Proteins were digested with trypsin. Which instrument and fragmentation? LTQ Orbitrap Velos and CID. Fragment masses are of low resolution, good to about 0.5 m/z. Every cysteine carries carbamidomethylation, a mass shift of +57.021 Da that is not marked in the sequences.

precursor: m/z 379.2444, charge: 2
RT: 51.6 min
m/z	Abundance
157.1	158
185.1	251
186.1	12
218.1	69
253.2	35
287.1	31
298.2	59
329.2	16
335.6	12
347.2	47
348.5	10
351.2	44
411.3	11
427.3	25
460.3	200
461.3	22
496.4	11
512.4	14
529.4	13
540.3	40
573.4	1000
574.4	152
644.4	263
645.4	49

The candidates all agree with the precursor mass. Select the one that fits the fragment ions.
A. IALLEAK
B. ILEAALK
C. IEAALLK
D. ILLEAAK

Candidate A.

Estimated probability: 0.99
What each peak is:
ion	m/z
a2	157.1
b2	185.1
y2	218.1
y5++	287.1
b3	298.2
y3	347.2
b4	411.3
y4	460.3
y4 M+1	461.3
b5	540.3
y5	573.4
y5 M+1	574.4
y6	644.4
y6 M+1	645.4